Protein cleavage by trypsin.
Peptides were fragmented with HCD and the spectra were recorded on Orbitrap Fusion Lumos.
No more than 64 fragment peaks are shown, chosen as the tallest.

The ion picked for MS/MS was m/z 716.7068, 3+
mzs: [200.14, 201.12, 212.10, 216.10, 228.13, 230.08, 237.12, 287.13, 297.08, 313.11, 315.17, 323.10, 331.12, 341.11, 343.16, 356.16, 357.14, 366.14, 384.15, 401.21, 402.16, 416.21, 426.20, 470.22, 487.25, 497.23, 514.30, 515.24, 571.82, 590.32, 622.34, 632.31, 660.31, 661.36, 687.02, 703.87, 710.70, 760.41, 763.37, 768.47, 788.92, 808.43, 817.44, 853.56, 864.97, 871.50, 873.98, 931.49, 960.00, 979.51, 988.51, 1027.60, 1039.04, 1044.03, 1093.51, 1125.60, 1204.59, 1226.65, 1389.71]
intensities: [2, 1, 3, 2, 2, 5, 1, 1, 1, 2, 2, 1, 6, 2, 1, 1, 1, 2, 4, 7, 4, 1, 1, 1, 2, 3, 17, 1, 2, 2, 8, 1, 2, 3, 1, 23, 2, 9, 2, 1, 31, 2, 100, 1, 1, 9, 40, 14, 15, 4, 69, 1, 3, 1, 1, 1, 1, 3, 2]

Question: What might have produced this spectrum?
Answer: ATGGDLGGLYTDRPIAGLSSAR, very high

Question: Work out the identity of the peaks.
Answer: {"internal-LS": 201.12, "b_3-H2O": 212.10, "internal-TGG": 216.10, "internal-LGG": 228.13, "internal-GGD": 230.08, "b_4": 287.13, "internal-TGGD": 331.12, "internal-GGDL": 343.16, "b_5-H2O": 384.15, "b_5": 402.16, "a_6": 487.25, "b_6-H2O": 497.23, "y_10++": 514.30, "b_6": 515.24, "y_11++": 571.82, "y_6": 590.32, "y_12++": 622.34, "y_7": 661.36, "y_13++": 703.87, "p-H2O+++": 710.70, "y_14++": 760.41, "y_15++": 788.92, "y_16-H2O++": 808.43, "y_16++": 817.44, "y_17-H2O++": 864.97, "y_9": 871.50, "y_17++": 873.98, "y_18++": 931.49, "y_19++": 960.00, "y_20-H2O++": 979.51, "y_20++": 988.51, "y_10": 1027.60, "y_21++": 1039.04, "y_11-NH3": 1125.60, "y_12-NH3": 1226.65, "y_13-NH3": 1389.71}

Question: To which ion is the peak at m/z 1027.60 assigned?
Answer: Ion: y_10. m/z: 1027.60. Corresponds to the last 10 residues (RPIAGLSSAR), charge 1+.